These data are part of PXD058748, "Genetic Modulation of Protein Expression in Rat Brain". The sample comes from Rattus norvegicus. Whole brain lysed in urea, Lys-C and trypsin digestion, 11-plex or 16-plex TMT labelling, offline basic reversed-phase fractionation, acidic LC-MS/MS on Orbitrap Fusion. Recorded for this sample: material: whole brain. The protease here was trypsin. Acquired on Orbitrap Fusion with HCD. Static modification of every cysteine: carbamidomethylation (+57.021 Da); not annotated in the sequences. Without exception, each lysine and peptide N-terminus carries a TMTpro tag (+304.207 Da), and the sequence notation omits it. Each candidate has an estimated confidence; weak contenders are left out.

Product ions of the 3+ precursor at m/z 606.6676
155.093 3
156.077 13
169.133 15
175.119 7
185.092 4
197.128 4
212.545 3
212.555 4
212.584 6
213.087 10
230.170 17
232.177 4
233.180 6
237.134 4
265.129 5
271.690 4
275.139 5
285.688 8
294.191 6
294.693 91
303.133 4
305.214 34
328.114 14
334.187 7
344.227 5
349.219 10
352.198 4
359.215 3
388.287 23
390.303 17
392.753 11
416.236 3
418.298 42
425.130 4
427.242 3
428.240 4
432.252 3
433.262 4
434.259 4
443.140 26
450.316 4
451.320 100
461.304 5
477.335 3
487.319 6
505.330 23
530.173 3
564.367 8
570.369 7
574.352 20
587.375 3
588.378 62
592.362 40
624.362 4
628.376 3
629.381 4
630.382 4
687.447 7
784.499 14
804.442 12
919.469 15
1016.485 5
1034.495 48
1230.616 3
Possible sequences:
- LSSPDDDPVHK (confidence 0.99)
PTMs: only the fixed ones
Elemental formula: C67[13C]14H130N16[15N]4O26
Calculated monoisotopic mass: 1816.9816 Da
Error: -0.4 ppm
From protein: dipeptidyl-peptidase IV (Dpp8, A6J5D8)
Species: Rattus norvegicus
Peak annotations:
- 451.320: y1
- 588.378: y2
- 294.693: y2++
- 687.447: y3
- 344.227: y3++
- 784.499: y4
- 392.753: y4++
- 418.298: b1
- 505.330: b2
- 592.362: b3
- 804.442: b5
- 919.469: b6
- 1034.495: b7
- 1230.616: b9
- 570.369: y2-H2O
- 487.319: b2-H2O
- 574.352: b3-H2O
- 1016.485: b7-H2O
- 390.303: a1
- 477.335: a2
- 564.367: a3
- 169.133: internal PV-CO
- 185.092: internal SP
- 197.128: internal PV
- 213.087: internal PD
- 237.134: internal VH
- 328.114: internal PDD
- 334.187: internal PVH
- 443.140: internal PDDD
- 305.214: cleaved tag